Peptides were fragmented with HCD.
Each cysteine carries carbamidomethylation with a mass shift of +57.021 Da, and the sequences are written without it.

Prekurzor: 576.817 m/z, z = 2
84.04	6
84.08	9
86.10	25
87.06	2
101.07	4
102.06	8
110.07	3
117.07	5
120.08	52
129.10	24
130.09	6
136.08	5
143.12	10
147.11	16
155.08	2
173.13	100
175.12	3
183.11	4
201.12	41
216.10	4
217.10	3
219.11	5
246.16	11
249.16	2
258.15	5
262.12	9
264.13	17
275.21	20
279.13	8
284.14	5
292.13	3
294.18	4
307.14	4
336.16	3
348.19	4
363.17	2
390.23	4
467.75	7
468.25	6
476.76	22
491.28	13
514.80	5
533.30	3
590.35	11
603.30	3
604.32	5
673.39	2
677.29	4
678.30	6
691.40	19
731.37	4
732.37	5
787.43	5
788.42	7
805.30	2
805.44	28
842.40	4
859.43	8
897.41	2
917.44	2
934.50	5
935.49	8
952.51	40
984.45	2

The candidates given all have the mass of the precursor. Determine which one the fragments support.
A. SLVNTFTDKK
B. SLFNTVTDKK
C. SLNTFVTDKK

B - SLFNTVTDKK. The b and y ion matches total 8 for A, 12 for B and 9 for C.

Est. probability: 0.99
Peaks accounted for: a(2) at 173.13, imm. F at 120.08, b(2) at 201.12, y(8) at 952.51, y(7) at 805.44, imm. L/I at 86.10, y(1)-H2O at 129.10, y(8)²⁺ at 476.76, y(2) at 275.21, y(6) at 691.40, y(1) at 147.11, y(4) at 491.28, y(5) at 590.35, imm. K-NH3 at 84.08, internal FN at 262.12, y(8)-NH3 at 935.49, y(8)-H2O²⁺ at 467.75, y(7)-NH3 at 788.42, y(8)-NH3²⁺ at 468.25, y(1)-NH3 at 130.09, y(8)-H2O at 934.50, y(7)-H2O at 787.43, y(3) at 390.23, b(2)-H2O at 183.11, internal NT at 216.10, b(3) at 348.19, y(9)²⁺ at 533.30, y(6)-H2O at 673.39, imm. N at 87.06, internal FNT at 363.17